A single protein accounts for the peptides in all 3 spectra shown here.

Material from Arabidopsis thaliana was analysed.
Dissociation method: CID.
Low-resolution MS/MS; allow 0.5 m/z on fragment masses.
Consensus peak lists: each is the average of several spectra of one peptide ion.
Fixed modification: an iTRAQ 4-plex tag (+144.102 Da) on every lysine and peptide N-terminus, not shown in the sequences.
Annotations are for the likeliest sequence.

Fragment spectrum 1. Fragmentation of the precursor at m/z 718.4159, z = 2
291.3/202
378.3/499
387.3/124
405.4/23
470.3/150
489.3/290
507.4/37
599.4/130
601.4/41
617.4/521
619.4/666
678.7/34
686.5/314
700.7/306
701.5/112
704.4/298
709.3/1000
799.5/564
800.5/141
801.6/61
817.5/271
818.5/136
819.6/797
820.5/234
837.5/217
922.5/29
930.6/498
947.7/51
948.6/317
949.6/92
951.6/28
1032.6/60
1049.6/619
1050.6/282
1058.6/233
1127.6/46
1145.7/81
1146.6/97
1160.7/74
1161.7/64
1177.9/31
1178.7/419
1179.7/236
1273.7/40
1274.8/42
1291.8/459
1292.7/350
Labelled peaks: {"y1": 291.3, "y2": 378.3, "y4": 619.4, "y6": 819.6, "y7": 948.6, "y8": 1049.6, "y9": 1178.7, "b2": 387.3, "b4": 617.4, "b5": 704.4, "b6": 817.5, "b7": 930.6, "b8": 1058.6, "b9": 1145.7, "y3-NH3": 489.3, "y4-H2O": 601.4, "y8-NH3": 1032.6, "y9-H2O": 1160.7, "b3-H2O": 470.3, "b4-H2O": 599.4, "b5-H2O": 686.5, "b6-H2O": 799.5, "b9-H2O": 1127.6, "prec-H2O^2": 709.3, "b6-H2O iso1": 800.5, "b6 iso1": 818.5, "y6 iso1": 820.5, "y7 iso1": 949.6, "y8 iso1": 1050.6, "y9 iso1": 1179.7}
Best hit: LETESLLQSK
Confidence: near certain

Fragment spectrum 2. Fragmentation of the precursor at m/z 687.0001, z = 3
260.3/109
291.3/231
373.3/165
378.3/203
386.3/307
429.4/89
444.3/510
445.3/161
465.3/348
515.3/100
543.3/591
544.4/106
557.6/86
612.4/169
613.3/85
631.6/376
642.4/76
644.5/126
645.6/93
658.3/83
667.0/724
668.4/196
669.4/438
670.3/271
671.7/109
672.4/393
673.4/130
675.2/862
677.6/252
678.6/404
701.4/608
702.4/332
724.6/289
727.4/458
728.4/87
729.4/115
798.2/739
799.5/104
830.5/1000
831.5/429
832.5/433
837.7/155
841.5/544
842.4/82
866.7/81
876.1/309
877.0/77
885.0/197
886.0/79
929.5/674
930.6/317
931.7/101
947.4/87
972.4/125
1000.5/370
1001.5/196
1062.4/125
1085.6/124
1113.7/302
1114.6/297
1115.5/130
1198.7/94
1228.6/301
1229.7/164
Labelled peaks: {"y1": 291.3, "y2": 378.3, "y3": 465.3, "y4": 612.4, "y5": 727.4, "y14^2": 837.7, "b2": 386.3, "b5": 669.4, "b9^2": 557.6, "b10^2": 631.6, "b11^2": 667.0, "b12^2": 724.6, "b13^2": 798.2, "b14^2": 841.5, "b14-H2O^2": 832.5, "b15^2 or y15-H2O^2": 885.0, "y4 iso1": 613.3}
Best hit: QLPGESDQDFADFSSK
Confidence: near certain

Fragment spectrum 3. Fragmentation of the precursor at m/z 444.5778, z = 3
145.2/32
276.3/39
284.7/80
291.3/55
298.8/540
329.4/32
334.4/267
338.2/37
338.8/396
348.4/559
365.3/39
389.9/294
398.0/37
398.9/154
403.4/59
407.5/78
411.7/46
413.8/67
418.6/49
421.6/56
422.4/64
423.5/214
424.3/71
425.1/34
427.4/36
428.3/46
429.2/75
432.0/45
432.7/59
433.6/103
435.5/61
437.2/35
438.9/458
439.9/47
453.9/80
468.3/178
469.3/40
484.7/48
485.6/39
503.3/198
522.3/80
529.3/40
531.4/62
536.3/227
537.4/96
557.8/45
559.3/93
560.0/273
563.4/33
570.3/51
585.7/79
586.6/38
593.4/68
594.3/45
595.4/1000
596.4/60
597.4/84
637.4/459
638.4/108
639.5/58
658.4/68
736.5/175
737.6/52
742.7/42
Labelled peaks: {"y2": 276.3, "y3": 423.5, "y4": 536.3, "y5": 637.4, "y6": 736.5, "b3": 468.3, "b4^2": 298.8, "b5^2": 348.4, "b6^2": 398.9, "b6-H2O^2": 389.9, "prec-H2O^3": 438.9, "b3 iso1": 469.3, "y4 iso1": 537.4, "y5 iso1": 638.4, "y6 iso1": 737.6}
Best hit: EGHQVTLFTR
Confidence: near certain

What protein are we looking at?
Chloroplast stem-loop binding protein of 41 kDa b, chloroplastic (CSP41B, Q9SA52).

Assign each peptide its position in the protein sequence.
EGHQVTLFTR (76-85), QLPGESDQDFADFSSK (93-108), LETESLLQSK (191-200).

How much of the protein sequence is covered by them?
The protein has 378 residues and they cover 36 of them (10%).